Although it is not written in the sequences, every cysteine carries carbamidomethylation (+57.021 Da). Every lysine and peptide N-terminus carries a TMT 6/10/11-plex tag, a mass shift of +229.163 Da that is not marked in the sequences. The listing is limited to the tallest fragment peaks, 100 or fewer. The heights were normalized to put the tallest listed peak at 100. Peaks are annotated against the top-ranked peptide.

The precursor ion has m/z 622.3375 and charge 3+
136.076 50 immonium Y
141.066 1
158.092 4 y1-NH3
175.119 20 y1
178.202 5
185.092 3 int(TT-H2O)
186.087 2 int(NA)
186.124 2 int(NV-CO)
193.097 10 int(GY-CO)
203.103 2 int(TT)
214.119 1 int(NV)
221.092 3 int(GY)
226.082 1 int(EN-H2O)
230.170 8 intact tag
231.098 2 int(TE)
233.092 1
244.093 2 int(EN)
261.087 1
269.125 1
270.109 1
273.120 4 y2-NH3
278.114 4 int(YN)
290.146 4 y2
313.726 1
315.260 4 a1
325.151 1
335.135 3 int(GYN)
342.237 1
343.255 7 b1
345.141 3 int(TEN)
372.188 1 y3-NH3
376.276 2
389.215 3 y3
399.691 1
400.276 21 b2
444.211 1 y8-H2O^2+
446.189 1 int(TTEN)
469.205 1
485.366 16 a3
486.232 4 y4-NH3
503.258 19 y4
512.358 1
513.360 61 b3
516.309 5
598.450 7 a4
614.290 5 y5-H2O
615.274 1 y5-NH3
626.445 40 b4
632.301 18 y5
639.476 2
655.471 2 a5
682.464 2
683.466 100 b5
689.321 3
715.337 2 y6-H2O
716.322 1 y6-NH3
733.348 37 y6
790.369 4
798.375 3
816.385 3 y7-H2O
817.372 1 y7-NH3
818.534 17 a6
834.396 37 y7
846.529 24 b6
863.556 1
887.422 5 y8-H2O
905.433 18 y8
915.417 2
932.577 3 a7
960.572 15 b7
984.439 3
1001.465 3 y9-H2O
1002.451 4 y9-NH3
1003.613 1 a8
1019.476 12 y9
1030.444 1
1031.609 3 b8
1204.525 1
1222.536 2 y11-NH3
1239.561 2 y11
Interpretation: IGLLGYNATTENVDR
Assignment confidence: 0.99
Modified residues: only the fixed ones | Formula: C78[13C]4H134N21[15N]O27 | Calculated monoisotopic mass: 1863.9893 Da | Error: +0.7 ppm | From protein: Alanine--glyoxylate aminotransferase (Agxt, O35423) | Position in protein: 383-397 | Precursor neutral mass: 1863.991 Da

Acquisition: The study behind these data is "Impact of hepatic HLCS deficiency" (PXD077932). The sample material stems from Mus musculus. Conditions of this sample: run type: fraction series; material: liver; genotype: Hlcs floxed; time: 24 h fasted; tmt mix: eGFP-injected control and iCre-injected Hlcs liver knockout; fraction: 9. Digest: trypsin. Fragment spectra were generated by HCD and measured on Orbitrap Fusion Lumos.